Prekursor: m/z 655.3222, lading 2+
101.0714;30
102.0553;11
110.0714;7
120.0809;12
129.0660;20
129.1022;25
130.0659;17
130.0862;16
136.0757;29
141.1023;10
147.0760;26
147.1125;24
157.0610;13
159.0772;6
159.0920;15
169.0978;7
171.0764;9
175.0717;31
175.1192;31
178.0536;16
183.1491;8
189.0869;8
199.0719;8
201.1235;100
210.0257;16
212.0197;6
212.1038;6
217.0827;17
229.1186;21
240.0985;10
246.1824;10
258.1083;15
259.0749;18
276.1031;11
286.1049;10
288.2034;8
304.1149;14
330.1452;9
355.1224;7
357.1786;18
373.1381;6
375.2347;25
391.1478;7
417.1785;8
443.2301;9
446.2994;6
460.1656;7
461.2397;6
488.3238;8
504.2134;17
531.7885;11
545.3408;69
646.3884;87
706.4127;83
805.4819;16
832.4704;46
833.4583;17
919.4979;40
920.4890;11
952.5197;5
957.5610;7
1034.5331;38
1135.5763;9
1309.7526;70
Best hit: SSTDSWTGLSLR
Confidence: very high, 99%
Formula: C55H88N16O21; Monoisotopic mass: 1308.6310 Da; Error: -0.9 ppm; Bonds covered: 10 of 11; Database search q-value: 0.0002; Precursor neutral mass: 1308.630 Da; Stretches of unproven order: none
Annotation: 147.0760 -> a(2) | 157.0610 -> b(2)-H2O | 159.0920 -> immonium W | 175.0717 -> b(2) | 175.1192 -> y(1) | 258.1083 -> b(3)-H2O | 286.1049 -> internal STD-H2O | 288.2034 -> y(2) | 304.1149 -> internal STD | 373.1381 -> b(4)-H2O | 375.2347 -> y(3) | 391.1478 -> b(4) | 460.1656 -> b(5)-H2O | 488.3238 -> y(4) | 545.3408 -> y(5) | 646.3884 -> y(6) | 832.4704 -> y(7) | 919.4979 -> y(8) | 1034.5331 -> y(9) | 1135.5763 -> y(10)

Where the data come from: Digestion: trypsin. Data were collected on Orbitrap Fusion. Note that fragments of known charge are reported as if singly charged.